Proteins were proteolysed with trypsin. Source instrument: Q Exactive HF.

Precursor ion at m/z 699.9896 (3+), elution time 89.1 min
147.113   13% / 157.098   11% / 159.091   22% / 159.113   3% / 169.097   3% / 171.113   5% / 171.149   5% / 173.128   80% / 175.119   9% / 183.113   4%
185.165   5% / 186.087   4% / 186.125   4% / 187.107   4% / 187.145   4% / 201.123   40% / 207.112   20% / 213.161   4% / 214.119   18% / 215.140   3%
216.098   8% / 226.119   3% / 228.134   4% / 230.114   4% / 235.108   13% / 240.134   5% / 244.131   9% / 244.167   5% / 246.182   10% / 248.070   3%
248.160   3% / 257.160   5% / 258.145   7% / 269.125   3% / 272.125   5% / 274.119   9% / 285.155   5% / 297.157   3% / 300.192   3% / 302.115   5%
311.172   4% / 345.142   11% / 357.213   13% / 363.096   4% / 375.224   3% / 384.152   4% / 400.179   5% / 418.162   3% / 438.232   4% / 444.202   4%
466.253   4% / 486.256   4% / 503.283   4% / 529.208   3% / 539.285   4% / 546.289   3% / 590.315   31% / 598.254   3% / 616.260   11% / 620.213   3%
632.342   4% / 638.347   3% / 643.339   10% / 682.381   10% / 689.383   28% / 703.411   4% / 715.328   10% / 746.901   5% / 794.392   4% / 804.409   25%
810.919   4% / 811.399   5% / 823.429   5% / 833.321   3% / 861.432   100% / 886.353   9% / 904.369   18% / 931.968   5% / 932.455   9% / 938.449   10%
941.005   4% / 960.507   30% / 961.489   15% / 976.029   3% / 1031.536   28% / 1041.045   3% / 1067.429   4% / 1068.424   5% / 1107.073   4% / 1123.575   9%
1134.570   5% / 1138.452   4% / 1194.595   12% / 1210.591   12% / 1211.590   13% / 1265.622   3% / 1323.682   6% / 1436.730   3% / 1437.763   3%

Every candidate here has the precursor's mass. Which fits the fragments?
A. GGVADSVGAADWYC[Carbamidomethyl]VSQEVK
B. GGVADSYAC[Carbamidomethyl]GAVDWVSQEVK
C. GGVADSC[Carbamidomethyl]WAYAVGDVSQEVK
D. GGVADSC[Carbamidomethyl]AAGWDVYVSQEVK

(C)
The number of matched b and y ions is 9 for A, 10 for B, 19 for C and 9 for D.

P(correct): 99%
Matched peaks: 861.432 -> y8, 590.315 -> y5, 960.507 -> y9, 689.383 -> y6, 1031.536 -> y10, 804.409 -> y7, 159.091 -> imm(W), 207.112 -> AY-CO internal, 214.119 -> b3, 904.369 -> b9, 235.108 -> AY internal, 357.213 -> y3-H2O, 147.113 -> y1, 1194.595 -> y11, 345.142 -> SQE internal, 157.098 -> GV internal, 246.182 -> y2, 886.353 -> b9-H2O, 216.098 -> SQ internal, 272.125 -> VGD internal, 1068.424 -> b10 13C, 285.155 -> b4, 171.113 -> VA internal, 400.179 -> b5, 257.160 -> a4, 186.125 -> a3, 1138.452 -> b11, 486.256 -> y4-NH3, 1067.429 -> b10, 228.134 -> GVA internal, 503.283 -> y4, 187.107 -> VS internal, 363.096 -> DSC[Carbamidomethyl] internal, 833.321 -> b8, 375.224 -> y3, 1265.622 -> y12, 159.113 -> VS-CO internal, 169.097 -> VS-H2O internal, 248.070 -> SC[Carbamidomethyl] internal